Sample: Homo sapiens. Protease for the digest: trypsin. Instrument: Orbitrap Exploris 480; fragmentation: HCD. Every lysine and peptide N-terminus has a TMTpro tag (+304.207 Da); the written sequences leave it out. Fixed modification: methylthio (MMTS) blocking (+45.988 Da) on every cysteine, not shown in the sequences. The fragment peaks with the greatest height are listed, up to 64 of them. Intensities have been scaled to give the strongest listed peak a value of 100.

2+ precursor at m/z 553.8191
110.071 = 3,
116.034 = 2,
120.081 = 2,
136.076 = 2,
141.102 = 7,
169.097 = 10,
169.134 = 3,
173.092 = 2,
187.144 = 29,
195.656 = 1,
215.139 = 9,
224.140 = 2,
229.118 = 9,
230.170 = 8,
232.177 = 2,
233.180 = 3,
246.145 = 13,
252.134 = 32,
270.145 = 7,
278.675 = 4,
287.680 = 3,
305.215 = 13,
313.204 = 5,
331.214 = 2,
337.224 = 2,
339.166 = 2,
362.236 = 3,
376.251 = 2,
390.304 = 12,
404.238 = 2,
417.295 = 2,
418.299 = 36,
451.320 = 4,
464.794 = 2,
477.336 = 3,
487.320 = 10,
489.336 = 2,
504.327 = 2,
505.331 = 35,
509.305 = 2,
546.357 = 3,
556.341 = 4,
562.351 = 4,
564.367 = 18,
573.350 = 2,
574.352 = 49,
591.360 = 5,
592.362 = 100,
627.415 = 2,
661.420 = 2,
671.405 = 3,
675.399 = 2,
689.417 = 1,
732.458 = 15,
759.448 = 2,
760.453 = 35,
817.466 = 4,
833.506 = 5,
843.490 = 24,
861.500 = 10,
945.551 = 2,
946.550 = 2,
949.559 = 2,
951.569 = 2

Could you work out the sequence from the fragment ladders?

At charge 2+, a precursor m/z of 553.8191 gives a neutral mass of 1105.624 Da.

b fragments, read from the N-terminus, starting with one proton (1.007):
b1 418.299: +417.292 = L/I with the terminal +304.21
b2 505.331: +87.032 = S
b3 592.362: +87.031 = S
b4 689.417: +97.055 = P
b5 760.453: +71.036 = A
b6 861.500: +101.047 = T
Step from the last b ion to MH+ less water: 227.12 = a gap that fits A + R, or L/I + N, or Q + V (order open)

That gives LSSPAT(227.12 Da); these steps do not settle the rest. L is written for L/I.

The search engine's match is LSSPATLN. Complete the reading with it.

LN weighs 227.127, for the gap of 227.12.
Peptide mass: 1105.630 Da (calculated).

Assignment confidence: 99%
Peak annotations: 592.362 [b3], 574.352 [b3-H2O], 418.299 [b1], 505.331 [b2], 760.453 [b5], 252.134 [int(PAT-H2O)], 187.144 [int(TL-CO)], 843.490 [b6-H2O], 564.367 [a3], 732.458 [a5], 246.145 [y2], 305.215 [whole tag], 390.304 [a1], 487.320 [b2-H2O], 169.097 [int(PA)], 861.500 [b6], 229.118 [y2-NH3], 215.139 [int(TL)], 270.145 [int(PAT)], 141.102 [int(PA-CO)], 833.506 [a6], 671.405 [b4-H2O], 477.336 [a2], 173.092 [int(AT)], 116.034 [y1-NH3], 661.420 [a4], 689.417 [b4]